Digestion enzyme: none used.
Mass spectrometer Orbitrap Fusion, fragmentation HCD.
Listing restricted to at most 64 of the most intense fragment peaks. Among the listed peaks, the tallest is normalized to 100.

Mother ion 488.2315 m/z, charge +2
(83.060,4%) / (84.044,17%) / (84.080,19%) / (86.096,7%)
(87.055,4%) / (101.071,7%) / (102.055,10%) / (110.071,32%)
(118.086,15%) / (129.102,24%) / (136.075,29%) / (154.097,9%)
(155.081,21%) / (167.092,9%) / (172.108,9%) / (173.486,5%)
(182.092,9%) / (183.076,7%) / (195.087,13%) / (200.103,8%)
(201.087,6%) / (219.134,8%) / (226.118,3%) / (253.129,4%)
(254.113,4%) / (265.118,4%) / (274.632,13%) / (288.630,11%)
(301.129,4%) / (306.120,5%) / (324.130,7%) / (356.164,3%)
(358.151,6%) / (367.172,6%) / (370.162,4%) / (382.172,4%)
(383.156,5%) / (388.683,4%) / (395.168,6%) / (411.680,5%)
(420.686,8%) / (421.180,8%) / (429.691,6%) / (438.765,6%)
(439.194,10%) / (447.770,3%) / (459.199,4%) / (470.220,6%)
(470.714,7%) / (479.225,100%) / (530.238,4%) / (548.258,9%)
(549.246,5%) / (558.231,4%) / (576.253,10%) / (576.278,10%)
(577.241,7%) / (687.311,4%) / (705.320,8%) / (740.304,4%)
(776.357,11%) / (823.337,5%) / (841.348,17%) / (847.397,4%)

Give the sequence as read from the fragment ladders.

Precursor m/z 488.2315 at 2+ works out to 974.448 Da neutral mass.

y series (read from the C-terminus; start 19.018, water plus a proton):
y1 118.086: +99.068 = V
y2 219.134: +101.048 = T
y? 576.278: +357.144 = a stretch of undetermined residues
y? 705.320: +129.042 = E
y? 776.357: +71.037 = A
y? 847.397: +71.040 = A
Last y -> MH+ (whole peptide): 128.06 = Q

Reading, N- to C-terminus: QAAE[357.144 Da]TV (unresolved stretches are given as masses).

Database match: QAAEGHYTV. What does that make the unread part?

357.144: GHY, 357.144 by calculation
Peptide mass: 974.446 Da (calculated).

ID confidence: almost certain
Annotation: 84.04 imm(E-H2O), 101.07 a1, 102.06 imm(E), 110.07 imm(H), 118.09 y1, 136.08 imm(Y), 167.09 internal-GH-CO, 172.11 a2, 182.09 b2-H2O, 183.08 b2-NH3, 195.09 internal-GH, 200.10 b2, 201.09 internal-AE, 219.13 y2, 253.13 b3-H2O, 254.11 b3-NH3, 265.12 internal-YT, 288.63 b6-H2O^2, 301.13 internal-HY, 306.12 internal-EGH-H2O, 324.13 internal-EGH, 358.15 internal-GHY, 370.16 b7-H2O^2, 382.17 b4-H2O, 383.16 b4-NH3, 388.68 y7^2, 395.17 internal-AEGH, 420.69 b8-H2O^2, 421.18 b8-NH3^2, 429.69 b8^2, 439.19 b5-H2O, 459.20 internal-GHYT, 479.23 p-H2O^2, 576.25 b6-H2O, 576.28 y5, 577.24 b6-NH3, 687.31 y6-H2O, 705.32 y6, 740.30 b7-NH3, 776.36 y7, 841.35 b8-NH3, 847.40 y8